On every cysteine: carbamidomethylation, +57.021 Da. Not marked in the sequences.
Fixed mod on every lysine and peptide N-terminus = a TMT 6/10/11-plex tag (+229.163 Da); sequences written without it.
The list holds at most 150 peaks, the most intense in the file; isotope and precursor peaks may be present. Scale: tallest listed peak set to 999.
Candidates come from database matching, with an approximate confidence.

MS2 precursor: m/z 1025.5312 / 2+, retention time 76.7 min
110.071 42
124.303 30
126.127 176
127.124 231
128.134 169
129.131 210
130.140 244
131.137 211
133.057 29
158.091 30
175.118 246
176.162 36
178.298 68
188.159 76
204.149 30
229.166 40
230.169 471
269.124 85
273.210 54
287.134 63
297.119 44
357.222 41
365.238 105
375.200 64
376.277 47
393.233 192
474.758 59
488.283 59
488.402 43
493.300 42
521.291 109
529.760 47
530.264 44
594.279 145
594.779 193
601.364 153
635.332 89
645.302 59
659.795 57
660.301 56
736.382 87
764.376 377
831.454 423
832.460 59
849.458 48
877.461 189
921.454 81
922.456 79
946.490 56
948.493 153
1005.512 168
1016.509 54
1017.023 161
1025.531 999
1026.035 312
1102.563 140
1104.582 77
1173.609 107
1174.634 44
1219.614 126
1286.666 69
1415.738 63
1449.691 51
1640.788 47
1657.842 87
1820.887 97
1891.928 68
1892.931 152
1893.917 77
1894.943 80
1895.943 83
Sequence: YQNELAGVDTELLAER [near certain]
PTMs: only the fixed ones | Molecular formula: C86[13C]4H145N22[15N]O31 | Cleavages seen: 13 of 15 | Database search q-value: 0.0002 | Observed mass: 2049.048 Da | Order not shown by the fragments: T10-E11, A14-E15
Peak identities: 1025.531 prec²⁺, 230.169 cleaved tag, 831.454 y7, 764.376 b4, 1026.035 prec²⁺ isotope, 175.118 y1, 130.140 tag reporter, 127.124 tag reporter, 131.137 tag reporter, 129.131 tag reporter, 393.233 b1, 877.461 b5, 126.127 tag reporter, 128.134 tag reporter, 1005.512 b7, 1017.023 prec-NH3²⁺, 601.364 y5, 948.493 b6, 1102.563 y10, 1219.614 b9, 521.291 b2, 1173.609 y11, 365.238 a1, 635.332 b3, 1657.842 y15, 736.382 a4, 1104.582 b8, 375.200 y3, 287.134 y2-NH3, 1415.738 y13, 488.283 y4, 832.460 y7 isotope, 946.490 y8, 1449.691 b11, 1640.788 y15-NH3, 493.300 a2, 158.091 y1-NH3

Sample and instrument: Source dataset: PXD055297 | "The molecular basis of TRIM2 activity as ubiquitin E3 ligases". The study's record names Homo sapiens and Mus musculus. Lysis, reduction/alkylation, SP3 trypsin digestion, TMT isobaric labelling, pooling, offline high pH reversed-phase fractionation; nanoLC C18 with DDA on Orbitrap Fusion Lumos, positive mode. Conditions of this sample: method: TMT isobaric labelling, high pH reversed-phase fractionation, nanoLC-MS/MS DDA; fraction: fraction 7. The protein sample was treated with trypsin for digestion. Ions fragmented via HCD.